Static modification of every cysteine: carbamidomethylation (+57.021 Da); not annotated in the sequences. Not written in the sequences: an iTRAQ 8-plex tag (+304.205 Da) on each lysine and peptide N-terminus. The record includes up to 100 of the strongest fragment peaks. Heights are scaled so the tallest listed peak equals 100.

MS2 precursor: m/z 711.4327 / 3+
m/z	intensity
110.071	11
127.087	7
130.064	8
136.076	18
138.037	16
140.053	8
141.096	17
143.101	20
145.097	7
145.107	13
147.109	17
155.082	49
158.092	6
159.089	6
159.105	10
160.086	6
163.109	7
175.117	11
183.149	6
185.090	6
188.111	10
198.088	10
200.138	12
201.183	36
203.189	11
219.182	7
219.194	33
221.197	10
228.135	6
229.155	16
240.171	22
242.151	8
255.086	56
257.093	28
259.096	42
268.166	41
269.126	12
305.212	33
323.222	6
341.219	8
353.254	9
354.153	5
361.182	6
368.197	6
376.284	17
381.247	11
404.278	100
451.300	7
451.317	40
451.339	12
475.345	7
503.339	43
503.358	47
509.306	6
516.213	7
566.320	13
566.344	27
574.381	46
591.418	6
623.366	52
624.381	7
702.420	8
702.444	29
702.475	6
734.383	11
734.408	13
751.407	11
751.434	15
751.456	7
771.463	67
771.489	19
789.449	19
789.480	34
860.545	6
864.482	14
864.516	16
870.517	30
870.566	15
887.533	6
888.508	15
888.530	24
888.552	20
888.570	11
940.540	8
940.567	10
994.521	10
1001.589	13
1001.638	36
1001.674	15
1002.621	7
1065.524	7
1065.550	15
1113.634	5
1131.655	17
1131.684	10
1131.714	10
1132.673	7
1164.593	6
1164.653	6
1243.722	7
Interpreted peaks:
y1 451.317
y2 566.344
y3 623.366
y4 751.434
y5 864.516
y8 1131.655
b1 404.278
b2 503.358
b3 574.381
b4 702.444
b5 789.480
b6 888.552
b7 1001.638
y4-NH3 734.408
y7-NH3 2+ 509.306
b5-H2O 771.463
a1 376.284
a2 475.345
a6 860.545
internal LPG 268.166
internal LPGI 381.247
intact tag 305.212
Rank 1: VVAQSVLPGILQGDK
ID confidence: secure
Other possibilities: none found
Mods: only the fixed ones
Precursor error: -3.0 ppm
Neutral mass: 2131.276 Da
Residues whose order the peaks leave open: P8-I10

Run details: The sample is from Arachis hypogaea. The sample: run type: fraction series; material: shell; extract: high-pH reversed-phase peptide fraction; itraq channels: mixed treatment conditions. Cleavage enzyme: trypsin. Acquired on TripleTOF 5600.